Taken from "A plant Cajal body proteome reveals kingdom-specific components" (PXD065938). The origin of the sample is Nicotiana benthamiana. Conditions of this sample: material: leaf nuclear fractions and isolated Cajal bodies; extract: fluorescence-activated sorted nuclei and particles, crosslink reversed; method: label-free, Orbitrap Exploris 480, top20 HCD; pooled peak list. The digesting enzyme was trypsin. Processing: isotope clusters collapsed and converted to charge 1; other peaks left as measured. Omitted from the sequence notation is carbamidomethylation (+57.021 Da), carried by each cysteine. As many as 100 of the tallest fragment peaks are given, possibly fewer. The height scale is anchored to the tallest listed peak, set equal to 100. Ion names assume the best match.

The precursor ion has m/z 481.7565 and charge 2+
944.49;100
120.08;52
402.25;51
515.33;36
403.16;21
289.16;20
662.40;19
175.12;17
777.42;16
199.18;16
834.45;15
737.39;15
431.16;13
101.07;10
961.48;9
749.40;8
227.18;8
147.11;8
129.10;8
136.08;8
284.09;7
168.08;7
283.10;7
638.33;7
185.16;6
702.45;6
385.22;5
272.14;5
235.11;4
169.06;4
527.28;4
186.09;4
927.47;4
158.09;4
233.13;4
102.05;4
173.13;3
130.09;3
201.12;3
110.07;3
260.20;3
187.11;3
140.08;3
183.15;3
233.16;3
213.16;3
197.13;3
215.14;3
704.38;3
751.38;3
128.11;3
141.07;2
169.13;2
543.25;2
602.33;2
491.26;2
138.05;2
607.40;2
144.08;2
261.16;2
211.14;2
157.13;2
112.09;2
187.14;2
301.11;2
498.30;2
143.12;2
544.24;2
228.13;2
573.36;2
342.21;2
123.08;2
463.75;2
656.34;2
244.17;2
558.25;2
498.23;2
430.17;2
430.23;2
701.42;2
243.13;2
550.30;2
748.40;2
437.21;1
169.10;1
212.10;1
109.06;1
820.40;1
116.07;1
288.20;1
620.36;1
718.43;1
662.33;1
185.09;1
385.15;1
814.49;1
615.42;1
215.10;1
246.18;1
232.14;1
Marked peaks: 175.12 -> y1, 289.16 -> y2, 402.25 -> y3, 515.33 -> y4, 662.40 -> y5, 777.42 -> y6, 834.45 -> y7, 186.09 -> b2, 301.11 -> b3, 272.14 -> y2-NH3, 385.22 -> y3-NH3, 498.30 -> y4-NH3, 168.08 -> b2-H2O, 169.06 -> b2-NH3, 283.10 -> b3-H2O, 284.09 -> b3-NH3, 430.17 -> b4-H2O, 431.16 -> b4-NH3, 543.25 -> b5-H2O, 544.24 -> b5-NH3, 656.34 -> b6-H2O, 101.07 -> a1, 158.09 -> a2, 199.18 -> int. LL-CO, 227.18 -> int. LL, 228.13 -> int. LN, 233.16 -> int. FL-CO, 261.16 -> int. FL, 112.09 -> Imm-R-NH3, 120.08 -> Imm-F
Interpretation: QGDFLLNR
Chance of being right: 99%
Could also be: nothing close
Mods: none
Elemental formula: C42H67N13O13
Error: +0.3 ppm
Matched intensity: 51%
Bonds covered: 7 of 7
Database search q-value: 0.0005
Measured neutral mass: 961.498 Da
Residues the ladder does not order: none